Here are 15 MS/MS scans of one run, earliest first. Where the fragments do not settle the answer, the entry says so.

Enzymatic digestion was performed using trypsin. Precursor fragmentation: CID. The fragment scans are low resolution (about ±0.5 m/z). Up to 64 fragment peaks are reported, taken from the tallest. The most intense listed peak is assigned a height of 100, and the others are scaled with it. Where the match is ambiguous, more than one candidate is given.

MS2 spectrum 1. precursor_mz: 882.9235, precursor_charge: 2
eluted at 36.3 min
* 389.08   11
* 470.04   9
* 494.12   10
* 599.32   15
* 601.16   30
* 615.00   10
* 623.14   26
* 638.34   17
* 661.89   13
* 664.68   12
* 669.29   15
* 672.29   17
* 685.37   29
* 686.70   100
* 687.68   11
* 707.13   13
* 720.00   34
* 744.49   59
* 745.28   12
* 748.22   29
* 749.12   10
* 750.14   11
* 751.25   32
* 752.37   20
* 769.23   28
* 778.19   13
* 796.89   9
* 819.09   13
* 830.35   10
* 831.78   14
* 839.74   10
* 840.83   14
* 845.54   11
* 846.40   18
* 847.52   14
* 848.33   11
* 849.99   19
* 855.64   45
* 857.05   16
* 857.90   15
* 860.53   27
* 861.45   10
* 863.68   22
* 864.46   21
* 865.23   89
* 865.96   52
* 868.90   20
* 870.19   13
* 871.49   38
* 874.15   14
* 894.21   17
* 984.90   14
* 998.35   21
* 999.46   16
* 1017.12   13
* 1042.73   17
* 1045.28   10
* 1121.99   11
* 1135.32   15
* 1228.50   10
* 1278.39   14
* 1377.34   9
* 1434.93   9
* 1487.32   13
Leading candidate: YNN[Deamidated]GSTELHSSSVGLAK
Reliability: strong, 95%
Marked peaks: 686.70 y14++, 744.49 y15++, 748.22 y8, 998.35 y10, 638.34 b6, 999.46 y10 isotope, 1278.39 b12, 1017.12 b9, 750.14 b7-NH3, 1228.50 y12, 1377.34 b13

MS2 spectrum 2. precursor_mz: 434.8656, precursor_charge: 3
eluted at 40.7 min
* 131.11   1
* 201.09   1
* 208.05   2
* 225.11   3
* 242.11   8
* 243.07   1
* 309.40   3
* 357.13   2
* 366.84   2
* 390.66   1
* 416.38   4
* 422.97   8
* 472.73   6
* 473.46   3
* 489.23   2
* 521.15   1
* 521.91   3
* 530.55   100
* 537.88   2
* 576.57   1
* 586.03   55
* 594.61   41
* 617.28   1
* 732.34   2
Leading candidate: no reliable match

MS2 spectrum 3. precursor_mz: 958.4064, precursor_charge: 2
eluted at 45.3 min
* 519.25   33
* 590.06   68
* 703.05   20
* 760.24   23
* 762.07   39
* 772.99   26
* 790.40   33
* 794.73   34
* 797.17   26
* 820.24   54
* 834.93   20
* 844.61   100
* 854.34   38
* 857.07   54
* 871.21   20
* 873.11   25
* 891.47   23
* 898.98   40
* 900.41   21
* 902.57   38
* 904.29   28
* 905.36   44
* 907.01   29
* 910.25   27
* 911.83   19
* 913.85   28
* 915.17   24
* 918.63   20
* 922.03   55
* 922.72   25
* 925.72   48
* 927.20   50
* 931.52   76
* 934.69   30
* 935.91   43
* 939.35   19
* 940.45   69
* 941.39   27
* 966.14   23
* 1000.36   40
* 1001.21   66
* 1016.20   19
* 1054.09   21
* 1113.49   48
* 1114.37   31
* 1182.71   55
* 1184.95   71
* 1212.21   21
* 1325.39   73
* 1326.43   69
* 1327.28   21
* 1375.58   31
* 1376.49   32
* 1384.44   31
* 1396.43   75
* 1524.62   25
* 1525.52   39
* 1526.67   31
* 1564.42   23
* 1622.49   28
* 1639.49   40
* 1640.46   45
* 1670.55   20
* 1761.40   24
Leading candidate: unknown

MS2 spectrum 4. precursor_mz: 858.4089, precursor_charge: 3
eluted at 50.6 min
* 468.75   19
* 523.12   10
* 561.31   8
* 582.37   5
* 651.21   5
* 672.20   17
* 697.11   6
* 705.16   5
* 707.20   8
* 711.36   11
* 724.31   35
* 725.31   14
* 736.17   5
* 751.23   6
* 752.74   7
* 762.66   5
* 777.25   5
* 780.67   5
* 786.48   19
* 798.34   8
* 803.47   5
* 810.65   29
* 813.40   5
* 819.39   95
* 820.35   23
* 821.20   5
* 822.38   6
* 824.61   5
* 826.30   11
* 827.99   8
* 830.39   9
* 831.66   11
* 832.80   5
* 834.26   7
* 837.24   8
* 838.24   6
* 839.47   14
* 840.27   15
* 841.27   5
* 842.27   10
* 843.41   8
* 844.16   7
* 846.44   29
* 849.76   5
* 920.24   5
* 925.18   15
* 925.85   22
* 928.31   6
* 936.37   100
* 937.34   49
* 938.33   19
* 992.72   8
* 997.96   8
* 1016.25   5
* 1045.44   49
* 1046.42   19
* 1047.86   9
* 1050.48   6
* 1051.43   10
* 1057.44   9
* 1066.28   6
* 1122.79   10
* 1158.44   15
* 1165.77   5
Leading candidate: TDLNHENLKGGDDLDPN[Deamidated]YVLSSR
Reliability: weak, 40%
Marked peaks: 936.37 y8, 819.39 b15++ or y15++, 724.31 y6, 925.85 b17++, 468.75 y8++, 786.48 y21+++, 725.31 y6 isotope, 839.47 y7, 1122.79 y20++, 1051.43 y9, 1047.86 b19-NH3++ or b19-H2O++, 561.31 y5

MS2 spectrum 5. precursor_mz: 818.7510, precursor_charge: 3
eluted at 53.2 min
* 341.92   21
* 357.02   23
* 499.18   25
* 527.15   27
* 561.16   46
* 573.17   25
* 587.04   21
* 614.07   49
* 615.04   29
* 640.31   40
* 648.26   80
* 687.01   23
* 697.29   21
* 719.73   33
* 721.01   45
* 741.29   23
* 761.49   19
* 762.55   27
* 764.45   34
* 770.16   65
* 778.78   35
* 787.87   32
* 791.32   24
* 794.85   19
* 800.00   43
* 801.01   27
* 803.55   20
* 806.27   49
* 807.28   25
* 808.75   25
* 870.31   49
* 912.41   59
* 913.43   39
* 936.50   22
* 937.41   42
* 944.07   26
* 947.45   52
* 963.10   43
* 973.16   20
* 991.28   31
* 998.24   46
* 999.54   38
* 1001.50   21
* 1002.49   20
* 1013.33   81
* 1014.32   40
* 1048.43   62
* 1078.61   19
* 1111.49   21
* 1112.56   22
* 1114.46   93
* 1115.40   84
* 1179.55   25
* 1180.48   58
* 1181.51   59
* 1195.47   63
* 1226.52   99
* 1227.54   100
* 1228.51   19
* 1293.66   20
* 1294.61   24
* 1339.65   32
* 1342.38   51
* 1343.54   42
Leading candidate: RIQEITEQLDITTSEYEKEK picked at isotope +1
Reliability: strong, 90%
Marked peaks: 1227.54 y10, 1226.52 b10, 1114.46 y9, 1013.33 y8, 912.41 y7, 870.31 b7, 614.07 y10++ or b10++, 721.01 b12++, 640.31 b5, 1014.32 y8 isotope, 913.43 y7 isotope, 1339.65 b11, 527.15 b4, 499.18 a4, 741.29 b6, 1111.49 b9, 1228.51 y10 isotope

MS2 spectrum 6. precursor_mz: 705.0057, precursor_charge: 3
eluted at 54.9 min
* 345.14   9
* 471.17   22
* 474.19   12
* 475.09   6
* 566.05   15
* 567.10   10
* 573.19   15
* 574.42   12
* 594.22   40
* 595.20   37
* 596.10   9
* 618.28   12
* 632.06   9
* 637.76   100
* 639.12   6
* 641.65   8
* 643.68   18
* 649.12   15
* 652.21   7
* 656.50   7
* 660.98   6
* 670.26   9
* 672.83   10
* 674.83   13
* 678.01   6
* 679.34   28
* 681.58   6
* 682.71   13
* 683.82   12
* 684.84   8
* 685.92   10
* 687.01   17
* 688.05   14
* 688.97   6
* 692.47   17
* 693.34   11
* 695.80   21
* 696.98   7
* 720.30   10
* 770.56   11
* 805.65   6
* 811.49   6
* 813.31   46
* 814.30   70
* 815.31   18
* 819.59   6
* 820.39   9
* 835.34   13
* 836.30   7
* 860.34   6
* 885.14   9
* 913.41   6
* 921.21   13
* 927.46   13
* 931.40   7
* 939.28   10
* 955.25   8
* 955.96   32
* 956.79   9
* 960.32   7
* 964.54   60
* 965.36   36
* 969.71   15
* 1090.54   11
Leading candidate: not identified

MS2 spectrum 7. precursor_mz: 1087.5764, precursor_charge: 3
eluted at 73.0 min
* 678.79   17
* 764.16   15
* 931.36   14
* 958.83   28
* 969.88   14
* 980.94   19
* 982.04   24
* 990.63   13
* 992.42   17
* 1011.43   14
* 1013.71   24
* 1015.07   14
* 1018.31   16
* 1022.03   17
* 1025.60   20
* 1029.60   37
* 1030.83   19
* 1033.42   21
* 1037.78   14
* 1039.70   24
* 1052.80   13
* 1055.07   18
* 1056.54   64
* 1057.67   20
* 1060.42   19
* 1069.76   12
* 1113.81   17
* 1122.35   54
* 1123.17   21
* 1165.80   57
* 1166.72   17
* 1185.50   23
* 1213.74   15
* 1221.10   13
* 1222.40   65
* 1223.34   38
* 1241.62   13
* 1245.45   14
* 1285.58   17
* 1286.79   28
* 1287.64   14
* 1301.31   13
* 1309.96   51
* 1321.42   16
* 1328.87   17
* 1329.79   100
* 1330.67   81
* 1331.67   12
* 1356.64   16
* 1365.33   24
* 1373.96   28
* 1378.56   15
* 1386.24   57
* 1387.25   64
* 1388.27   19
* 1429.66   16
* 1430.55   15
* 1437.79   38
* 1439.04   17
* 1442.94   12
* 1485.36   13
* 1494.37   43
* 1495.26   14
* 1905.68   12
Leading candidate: VSTVQQC[Carbamidomethyl]QSPTNYLQGLN[Deamidated]GKPIIAAPVFTK
Reliability: moderate, 80%
Marked peaks: 1056.54 y10, 1165.80 y22++, 1122.35 y21++, 1309.96 y24++, 1437.79 y26++, 1373.96 y25++, 1057.67 y10 isotope, 1018.31 b9, 1356.64 y13, 764.16 y15++, 931.36 b8, 1241.62 y12

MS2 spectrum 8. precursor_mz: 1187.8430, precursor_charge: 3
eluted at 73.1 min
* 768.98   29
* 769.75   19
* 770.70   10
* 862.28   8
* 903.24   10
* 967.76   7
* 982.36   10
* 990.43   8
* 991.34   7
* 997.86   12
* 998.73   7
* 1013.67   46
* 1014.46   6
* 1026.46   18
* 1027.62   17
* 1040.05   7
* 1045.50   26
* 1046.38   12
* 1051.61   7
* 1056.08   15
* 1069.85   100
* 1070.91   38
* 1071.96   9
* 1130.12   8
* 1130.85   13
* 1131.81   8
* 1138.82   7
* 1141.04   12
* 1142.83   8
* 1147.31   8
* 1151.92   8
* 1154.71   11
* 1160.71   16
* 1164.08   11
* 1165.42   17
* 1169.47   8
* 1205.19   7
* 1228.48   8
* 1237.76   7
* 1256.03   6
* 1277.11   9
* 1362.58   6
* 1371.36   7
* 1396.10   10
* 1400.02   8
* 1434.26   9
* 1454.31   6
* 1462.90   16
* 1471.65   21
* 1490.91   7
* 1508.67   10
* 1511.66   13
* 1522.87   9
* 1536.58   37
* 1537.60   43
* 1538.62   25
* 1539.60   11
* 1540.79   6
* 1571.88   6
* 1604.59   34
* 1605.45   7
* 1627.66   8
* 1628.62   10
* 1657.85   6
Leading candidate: YEGTWSNGLQDGYGVETYGDGGTYQGQWAGGMR picked at isotope +1
Reliability: weak, 45%
Marked peaks: 1045.50 y20++, 1471.65 b13, 1462.90 y28++, 1511.66 b14-NH3, 903.24 y17++, 1628.62 b31++, 1277.11 y24++ or b24-H2O++, 1627.66 b15, 862.28 y8, 967.76 y18++

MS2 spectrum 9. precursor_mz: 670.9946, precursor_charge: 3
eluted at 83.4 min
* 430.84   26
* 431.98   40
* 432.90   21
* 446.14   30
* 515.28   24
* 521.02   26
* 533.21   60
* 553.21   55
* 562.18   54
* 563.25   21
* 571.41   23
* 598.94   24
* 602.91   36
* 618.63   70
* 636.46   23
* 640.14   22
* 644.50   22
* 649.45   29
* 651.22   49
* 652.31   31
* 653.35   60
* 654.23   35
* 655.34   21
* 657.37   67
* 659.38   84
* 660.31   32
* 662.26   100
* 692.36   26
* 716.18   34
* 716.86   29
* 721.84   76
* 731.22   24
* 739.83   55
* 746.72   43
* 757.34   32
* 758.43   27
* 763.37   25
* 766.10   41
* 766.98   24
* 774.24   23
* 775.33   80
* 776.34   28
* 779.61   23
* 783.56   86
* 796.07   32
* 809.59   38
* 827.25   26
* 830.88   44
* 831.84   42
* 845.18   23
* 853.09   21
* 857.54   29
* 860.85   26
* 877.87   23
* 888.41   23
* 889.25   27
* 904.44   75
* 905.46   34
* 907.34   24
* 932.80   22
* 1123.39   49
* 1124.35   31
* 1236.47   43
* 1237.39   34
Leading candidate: GAGAYICGEETALIESIEGK
Reliability: strong, 90%
Marked peaks: 662.26 y6, 783.56 b16++, 775.33 y7, 904.44 b18++, 618.63 b13++, 533.21 y5 or b6, 553.21 b12-H2O++, 739.83 y14++ or b15++, 562.18 b12++, 1123.39 b12, 1236.47 b13, 1237.39 b13 isotope, 1124.35 b12 isotope, 446.14 y4, 776.34 y7 isotope, 515.28 b6-H2O or y5-H2O, 888.41 y8, 877.87 y16++, 932.80 b19++ or y18-H2O++

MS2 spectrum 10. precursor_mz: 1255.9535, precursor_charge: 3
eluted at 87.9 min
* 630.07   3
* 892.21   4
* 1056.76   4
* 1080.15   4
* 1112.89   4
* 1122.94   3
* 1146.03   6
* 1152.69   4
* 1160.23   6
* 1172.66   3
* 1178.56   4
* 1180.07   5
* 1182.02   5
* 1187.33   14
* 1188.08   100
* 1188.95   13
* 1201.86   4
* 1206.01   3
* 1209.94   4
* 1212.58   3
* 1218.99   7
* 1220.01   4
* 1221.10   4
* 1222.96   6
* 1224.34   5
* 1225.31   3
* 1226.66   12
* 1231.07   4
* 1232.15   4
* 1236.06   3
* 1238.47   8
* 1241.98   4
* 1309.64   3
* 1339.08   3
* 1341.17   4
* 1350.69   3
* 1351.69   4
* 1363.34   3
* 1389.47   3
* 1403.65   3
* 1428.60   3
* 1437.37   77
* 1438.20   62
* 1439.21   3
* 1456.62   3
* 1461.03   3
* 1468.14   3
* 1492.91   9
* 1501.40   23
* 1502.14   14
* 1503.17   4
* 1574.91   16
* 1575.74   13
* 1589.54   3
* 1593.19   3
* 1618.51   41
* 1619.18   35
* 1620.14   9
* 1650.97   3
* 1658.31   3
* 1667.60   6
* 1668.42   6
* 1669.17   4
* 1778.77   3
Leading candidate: GFPEVSFQPTSVVVVTWESVAPYGGPSSSPAEEGKR picked at isotope +1
Reliability: moderate, 75%
Marked peaks: 1188.08 y34+++, 1437.37 y28++, 1618.51 y31++, 1501.40 y29++, 1574.91 y30++, 1146.03 y22++, 1172.66 b22++

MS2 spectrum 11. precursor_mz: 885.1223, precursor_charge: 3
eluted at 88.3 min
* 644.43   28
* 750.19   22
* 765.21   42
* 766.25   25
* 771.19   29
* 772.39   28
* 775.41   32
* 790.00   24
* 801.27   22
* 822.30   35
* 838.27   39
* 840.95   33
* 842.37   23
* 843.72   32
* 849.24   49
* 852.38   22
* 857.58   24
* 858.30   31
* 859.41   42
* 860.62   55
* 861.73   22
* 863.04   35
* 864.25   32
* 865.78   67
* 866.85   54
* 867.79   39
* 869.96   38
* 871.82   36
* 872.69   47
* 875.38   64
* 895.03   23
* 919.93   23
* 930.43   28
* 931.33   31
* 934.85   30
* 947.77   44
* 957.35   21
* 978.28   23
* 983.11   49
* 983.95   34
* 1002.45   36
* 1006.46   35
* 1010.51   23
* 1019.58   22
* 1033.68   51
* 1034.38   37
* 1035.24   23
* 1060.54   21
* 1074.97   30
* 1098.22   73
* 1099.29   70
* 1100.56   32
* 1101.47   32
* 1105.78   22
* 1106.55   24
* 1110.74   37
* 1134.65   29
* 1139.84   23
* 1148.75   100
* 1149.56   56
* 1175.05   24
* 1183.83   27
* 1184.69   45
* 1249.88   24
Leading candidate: VGEATETALTTLVEKMNVFNTEVR picked at isotope +1
Reliability: strong, 90%
Marked peaks: 1148.75 y20++, 1098.22 y19++, 1033.68 y18++, 983.11 y17++, 947.77 y16++, 765.21 y6, 838.27 b16++, 1074.97 b20++, 766.25 y6 isotope, 790.00 y13++ or y21+++, 978.28 y8, 895.03 b17++

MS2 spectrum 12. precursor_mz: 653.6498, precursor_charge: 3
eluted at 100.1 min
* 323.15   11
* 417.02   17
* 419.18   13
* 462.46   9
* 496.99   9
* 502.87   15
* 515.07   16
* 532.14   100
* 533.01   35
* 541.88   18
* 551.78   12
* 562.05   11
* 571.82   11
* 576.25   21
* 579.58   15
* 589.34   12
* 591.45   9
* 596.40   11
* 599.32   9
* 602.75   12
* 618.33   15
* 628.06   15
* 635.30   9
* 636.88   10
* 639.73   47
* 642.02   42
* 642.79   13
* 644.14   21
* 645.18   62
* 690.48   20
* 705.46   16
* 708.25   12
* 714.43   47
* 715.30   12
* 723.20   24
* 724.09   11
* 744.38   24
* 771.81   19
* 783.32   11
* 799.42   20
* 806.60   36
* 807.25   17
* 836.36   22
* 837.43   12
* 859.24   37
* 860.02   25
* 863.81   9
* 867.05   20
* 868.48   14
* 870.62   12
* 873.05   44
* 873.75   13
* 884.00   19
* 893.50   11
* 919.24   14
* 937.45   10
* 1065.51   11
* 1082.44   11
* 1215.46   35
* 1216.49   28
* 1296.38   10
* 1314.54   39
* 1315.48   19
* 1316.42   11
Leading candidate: SSDAEM[Oxidation]AVFGEAAPYLRK picked at isotope +1
Reliability: moderate, 65%
Marked peaks: 642.02 b13++, 576.25 y10++, 799.42 y14++, 690.48 b14++, 771.81 b15++, 807.25 b8, 502.87 y9++, 708.25 b7

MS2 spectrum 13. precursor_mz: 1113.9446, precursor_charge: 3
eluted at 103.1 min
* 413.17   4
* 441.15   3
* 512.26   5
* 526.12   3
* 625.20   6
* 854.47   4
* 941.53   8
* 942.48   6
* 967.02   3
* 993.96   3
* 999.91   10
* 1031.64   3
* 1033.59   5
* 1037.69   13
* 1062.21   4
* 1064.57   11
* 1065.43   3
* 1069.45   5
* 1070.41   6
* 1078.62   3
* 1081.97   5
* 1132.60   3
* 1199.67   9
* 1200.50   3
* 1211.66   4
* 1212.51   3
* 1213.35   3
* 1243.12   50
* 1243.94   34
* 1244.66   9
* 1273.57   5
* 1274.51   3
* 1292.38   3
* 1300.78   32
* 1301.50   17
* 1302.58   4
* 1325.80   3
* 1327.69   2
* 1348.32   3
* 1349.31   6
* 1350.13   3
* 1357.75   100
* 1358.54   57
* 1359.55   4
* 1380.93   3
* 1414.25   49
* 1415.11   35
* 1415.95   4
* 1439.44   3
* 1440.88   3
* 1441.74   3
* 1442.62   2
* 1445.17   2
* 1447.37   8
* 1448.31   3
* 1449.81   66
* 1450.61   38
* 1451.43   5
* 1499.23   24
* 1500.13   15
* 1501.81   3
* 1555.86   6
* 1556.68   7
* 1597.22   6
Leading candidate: not identified

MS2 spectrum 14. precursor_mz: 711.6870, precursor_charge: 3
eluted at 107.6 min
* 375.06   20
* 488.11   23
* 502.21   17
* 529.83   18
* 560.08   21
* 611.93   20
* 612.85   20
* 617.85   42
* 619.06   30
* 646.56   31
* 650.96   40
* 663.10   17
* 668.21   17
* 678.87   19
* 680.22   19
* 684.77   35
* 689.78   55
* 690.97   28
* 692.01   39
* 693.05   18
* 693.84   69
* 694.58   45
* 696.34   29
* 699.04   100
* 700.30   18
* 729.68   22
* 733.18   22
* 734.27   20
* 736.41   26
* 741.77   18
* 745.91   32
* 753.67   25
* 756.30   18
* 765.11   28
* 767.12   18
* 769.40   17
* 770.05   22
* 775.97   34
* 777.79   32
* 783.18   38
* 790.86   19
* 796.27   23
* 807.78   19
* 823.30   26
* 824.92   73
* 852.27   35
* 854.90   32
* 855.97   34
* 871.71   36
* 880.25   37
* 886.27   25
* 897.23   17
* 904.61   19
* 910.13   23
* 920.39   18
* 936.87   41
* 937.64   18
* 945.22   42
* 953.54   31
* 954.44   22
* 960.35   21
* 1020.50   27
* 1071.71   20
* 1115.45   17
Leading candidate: IEAFVSEIESFFNTIEEK picked at isotope +1
Reliability: moderate, 65%
Marked peaks: 617.85 b11-H2O++, 945.22 y16++, 880.25 y7, 910.13 y15++, 733.18 y6, 560.08 b5, 807.78 b14++, 678.87 y11++, 700.30 b12++

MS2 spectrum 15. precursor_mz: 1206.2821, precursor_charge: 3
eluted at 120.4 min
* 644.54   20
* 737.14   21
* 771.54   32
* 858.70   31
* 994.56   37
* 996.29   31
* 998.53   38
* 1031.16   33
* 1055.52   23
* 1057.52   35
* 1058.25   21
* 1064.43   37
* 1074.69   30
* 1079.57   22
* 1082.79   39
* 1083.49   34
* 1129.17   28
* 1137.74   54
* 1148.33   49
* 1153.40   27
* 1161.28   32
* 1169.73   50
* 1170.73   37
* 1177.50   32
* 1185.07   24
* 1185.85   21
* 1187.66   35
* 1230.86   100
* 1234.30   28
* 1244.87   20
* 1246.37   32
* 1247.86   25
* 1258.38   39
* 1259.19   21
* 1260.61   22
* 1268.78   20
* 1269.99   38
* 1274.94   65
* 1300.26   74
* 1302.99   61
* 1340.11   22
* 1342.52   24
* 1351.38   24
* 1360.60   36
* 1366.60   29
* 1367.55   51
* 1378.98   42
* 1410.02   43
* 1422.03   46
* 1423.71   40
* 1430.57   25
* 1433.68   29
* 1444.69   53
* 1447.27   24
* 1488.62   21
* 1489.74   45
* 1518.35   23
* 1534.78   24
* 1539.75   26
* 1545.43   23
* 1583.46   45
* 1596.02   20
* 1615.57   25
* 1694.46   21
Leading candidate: IDNADELLESFLEGFHDESTQ[Deamidated]VQLQLLTAIVK
Reliability: weak, 60%
Lower-ranked matches: IDNADELLESFLEGFHDESTQVQ[Deamidated]LQLLTAIVK (very weak, 20%)
Marked peaks (best match): 1302.99 y23++, 1367.55 y24++, 1489.74 b13, 1423.71 y25++, 998.53 y9, 1064.43 y19++, 1360.60 b12, 1246.37 b22++, 1366.60 b24++, 1129.17 y20++, 1430.57 b25++, 1534.78 b27-H2O++, 1342.52 b12-H2O, 1055.52 y19-H2O++, 644.54 y6